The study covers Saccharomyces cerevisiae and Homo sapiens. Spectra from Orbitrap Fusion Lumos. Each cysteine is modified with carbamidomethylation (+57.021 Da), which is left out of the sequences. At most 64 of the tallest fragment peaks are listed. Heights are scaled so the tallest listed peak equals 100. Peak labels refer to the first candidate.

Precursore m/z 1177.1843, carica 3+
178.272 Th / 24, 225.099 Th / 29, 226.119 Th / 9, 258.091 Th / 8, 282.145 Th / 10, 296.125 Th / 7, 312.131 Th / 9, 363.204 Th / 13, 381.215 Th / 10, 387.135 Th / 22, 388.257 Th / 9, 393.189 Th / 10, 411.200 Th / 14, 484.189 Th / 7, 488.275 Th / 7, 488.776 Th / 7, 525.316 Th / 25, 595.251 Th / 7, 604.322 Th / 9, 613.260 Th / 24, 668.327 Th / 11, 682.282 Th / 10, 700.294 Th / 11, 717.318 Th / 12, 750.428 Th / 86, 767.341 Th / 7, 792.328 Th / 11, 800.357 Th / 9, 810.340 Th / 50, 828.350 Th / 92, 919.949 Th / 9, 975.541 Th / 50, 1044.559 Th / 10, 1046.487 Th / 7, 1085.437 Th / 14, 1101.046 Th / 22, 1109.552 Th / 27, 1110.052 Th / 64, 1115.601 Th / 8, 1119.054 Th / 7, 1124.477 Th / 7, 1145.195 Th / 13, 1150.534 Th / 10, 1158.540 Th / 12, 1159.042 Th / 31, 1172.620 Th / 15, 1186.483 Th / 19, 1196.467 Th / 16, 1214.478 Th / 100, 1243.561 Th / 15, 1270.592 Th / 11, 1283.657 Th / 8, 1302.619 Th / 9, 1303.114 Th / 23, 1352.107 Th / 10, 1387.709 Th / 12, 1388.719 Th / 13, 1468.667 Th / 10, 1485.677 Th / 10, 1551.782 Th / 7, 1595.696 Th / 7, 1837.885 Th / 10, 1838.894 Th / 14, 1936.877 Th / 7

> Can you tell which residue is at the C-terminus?
Residue: lysine (K).

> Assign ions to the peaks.
225.099 is b2, 226.119 is internal QP, 258.091 is internal PC, 282.145 is internal PPS, 312.131 is b3, 381.215 is internal PPSV, 387.135 is internal PCE, 388.257 is y3, 393.189 is b4-H2O, 411.200 is b4, 484.189 is internal PCEP, 488.275 is y8²⁺, 488.776 is y8²⁺+i, 525.316 is y4, 595.251 is b6-H2O, 604.322 is internal PQHQL, 613.260 is b6, 682.282 is b7-H2O, 700.294 is b7, 750.428 is y6, 800.357 is a8, 810.340 is b8-H2O, 828.350 is b8, 975.541 is y8, 1044.559 is y9-H3PO4, 1085.437 is b10, 1109.552 is y21-H3PO4²⁺, 1110.052 is y21-H3PO4²⁺+i, 1115.601 is y10-H3PO4, 1158.540 is y21²⁺, 1159.042 is y21²⁺+i, 1172.620 is y11-H3PO4, 1186.483 is a11, 1196.467 is b11-H2O, 1214.478 is b11, 1270.592 is y11, 1302.619 is y24-H3PO4²⁺, 1303.114 is y24-H3PO4²⁺+i, 1387.709 is y13-H3PO4, 1388.719 is y13-H3PO4+i, 1468.667 is y13-NH3, 1485.677 is y13, 1837.885 is y17-H3PO4, 1838.894 is y17-H3PO4+i

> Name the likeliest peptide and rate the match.
HSSVSDSQPCEPPSVGTEYSQGAS(ph)PQPQHQLK (very strong, 99%)

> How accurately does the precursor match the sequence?
The m/z calculates to 1177.1824, so the error is +1.6 ppm.

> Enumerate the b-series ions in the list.
b2, b3, b4, b6, b7, b8, b10 and b11.

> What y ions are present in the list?
y3, y4, y6, y8, y11, y13 and y21.